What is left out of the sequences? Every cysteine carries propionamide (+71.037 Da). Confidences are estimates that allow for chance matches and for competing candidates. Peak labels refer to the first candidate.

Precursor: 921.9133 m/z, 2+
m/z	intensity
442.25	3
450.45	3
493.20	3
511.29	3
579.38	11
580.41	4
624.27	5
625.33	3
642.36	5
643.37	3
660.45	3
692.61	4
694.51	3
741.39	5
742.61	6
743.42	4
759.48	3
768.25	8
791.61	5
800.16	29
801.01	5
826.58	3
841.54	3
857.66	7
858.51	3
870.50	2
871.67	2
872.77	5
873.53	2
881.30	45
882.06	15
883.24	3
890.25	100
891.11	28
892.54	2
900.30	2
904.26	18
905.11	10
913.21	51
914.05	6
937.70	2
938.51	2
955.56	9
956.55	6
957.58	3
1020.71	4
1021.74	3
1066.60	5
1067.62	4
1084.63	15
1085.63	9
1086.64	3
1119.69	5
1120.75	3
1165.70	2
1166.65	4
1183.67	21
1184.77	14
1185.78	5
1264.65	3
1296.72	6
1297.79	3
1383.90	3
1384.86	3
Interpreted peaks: {"y3": 450.45, "y4": 579.38, "y5": 694.51, "y6": 841.54, "y7": 955.56, "y8": 1084.63, "y9": 1183.67, "y10": 1296.72, "y11": 1383.90, "y13++": 800.16, "b6": 660.45, "b7": 759.48, "b11": 1264.65, "y7-NH3": 938.51, "y8-H2O": 1066.60, "y9-H2O": 1165.70, "y9-NH3": 1166.65, "b4-H2O": 442.25, "b6-H2O": 642.36, "b7-H2O": 741.39, "b8-H2O": 870.50, "precursor-H2O++": 913.21, "y4 isotope": 580.41, "y7 isotope": 956.55, "y8 isotope": 1085.63, "y9 isotope": 1184.77, "y10 isotope": 1297.79, "y11 isotope": 1384.86}
Best hit: EDNTSIVENM[Oxidation]DEFRK
Probability: 0.99
Modified residues: oxidation on M10
Elemental formula: C75H119N21O31S
Precursor mass error: +1.0 ppm
Share of listed intensity explained: 41%
Cleavages seen: 10 of 14
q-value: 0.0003
Protein match: Proline--tRNA ligase 2 (proS2, Q18CD7)
Protein positions: 405-419
Precursor neutral mass: 1841.812 Da
Residues the ladder does not order: E1-D2, N3-T4, F13-K15

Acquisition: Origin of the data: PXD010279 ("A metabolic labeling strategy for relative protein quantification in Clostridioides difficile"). The biological source of the sample is Clostridioides difficile 630. Sample details: strain: 630Δerm; material: cells; extract: cytosolic protein fraction; medium: brain heart infusion (BHI) complex medium; time: late exponential phase; internal standard: 15N-labelled cells grown on 15N-CDCM. Peptides were generated by digestion with trypsin. Data were collected with CID fragmentation on LTQ Orbitrap Velos. Fragment tolerance: 0.5 m/z.